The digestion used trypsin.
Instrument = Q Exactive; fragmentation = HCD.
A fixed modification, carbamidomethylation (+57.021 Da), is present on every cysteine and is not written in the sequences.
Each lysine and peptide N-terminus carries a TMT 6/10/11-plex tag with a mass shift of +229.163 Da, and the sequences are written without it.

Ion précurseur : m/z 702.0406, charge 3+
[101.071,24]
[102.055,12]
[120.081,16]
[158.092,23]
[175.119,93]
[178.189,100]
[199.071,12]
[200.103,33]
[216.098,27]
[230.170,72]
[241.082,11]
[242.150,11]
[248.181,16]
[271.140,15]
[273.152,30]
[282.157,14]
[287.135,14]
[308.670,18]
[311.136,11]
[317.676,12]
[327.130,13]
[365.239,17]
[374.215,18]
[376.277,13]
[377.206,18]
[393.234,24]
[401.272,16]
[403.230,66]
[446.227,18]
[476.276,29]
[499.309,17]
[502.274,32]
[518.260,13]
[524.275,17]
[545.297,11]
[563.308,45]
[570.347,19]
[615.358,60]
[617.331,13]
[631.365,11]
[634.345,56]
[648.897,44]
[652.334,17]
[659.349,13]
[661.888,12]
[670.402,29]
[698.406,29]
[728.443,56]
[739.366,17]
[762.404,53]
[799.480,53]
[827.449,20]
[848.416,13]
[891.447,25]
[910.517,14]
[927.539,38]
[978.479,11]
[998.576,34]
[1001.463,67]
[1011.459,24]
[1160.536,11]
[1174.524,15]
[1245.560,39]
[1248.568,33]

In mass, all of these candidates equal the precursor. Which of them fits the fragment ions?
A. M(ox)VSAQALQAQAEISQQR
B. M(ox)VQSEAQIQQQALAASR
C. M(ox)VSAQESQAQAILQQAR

C.

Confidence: very high, 99%
Peak annotations: 175.119 = y1+ | 230.170 = whole tag | 615.358 = y5+ | 634.345 = b4+ | 728.443 = y6+ | 762.404 = b5+ | 799.480 = y7+ | 563.308 = b3+ | 927.539 = y8+ | 998.576 = y9+ | 502.274 = y4+ | 698.406 = b5-CH4SO+ | 476.276 = b2+ | 891.447 = b6+ | 101.071 = immonium Q | 158.092 = y1-NH3+ | 827.449 = b6-CH4SO+ | 570.347 = b4-CH4SO+ | 377.206 = b1+ | 374.215 = y3+ | 499.309 = b3-CH4SO+ | 271.140 = int(AQA) | 287.135 = int(SAQ) | 910.517 = y8-NH3+ | 102.055 = immonium E | 978.479 = b7+ | 545.297 = b3-H2O+